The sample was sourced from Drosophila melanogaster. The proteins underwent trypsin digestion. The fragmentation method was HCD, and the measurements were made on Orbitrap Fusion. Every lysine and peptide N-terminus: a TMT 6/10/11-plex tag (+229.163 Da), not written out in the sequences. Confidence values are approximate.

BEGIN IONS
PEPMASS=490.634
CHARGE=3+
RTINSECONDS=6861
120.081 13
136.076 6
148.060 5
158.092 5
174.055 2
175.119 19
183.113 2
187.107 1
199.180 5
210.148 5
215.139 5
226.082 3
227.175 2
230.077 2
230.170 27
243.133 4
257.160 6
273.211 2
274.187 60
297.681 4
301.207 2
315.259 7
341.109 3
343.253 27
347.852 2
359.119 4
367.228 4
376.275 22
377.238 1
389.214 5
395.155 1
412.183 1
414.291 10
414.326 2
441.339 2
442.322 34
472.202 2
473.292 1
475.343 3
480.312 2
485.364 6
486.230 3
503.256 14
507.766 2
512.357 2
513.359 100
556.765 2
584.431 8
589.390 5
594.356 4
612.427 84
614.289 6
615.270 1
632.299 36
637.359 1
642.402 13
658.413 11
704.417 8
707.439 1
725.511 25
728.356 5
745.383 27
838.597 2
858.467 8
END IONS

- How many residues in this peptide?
  Peptide length = 11 residues.

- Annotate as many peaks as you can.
  175.119 (y1); 274.187 (y2); 389.214 (y3); 503.256 (y4); 632.299 (y5); 745.383 (y6); 858.467 (y7); 343.253 (b1); 442.322 (b2); 513.359 (b3); 612.427 (b4); 725.511 (b5); 838.597 (b6); 158.092 (y1-NH3); 257.160 (y2-NH3); 486.230 (y4-NH3); 614.289 (y5-H2O); 615.270 (y5-NH3); 728.356 (y6-NH3); 315.259 (a1); 414.326 (a2); 485.364 (a3); 584.431 (a4); 199.180 (int LL-CO); 215.139 (int LE-CO); 227.175 (int LL); 230.077 (int ND); 243.133 (int LE); 341.109 (int END-H2O); 359.119 (int END); 472.202 (int LEND); 230.170 (tag ion)

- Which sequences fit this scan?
  IVAVLLENDVR, 99%

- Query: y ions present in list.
  y1, y2, y3, y4, y5, y6 and y7.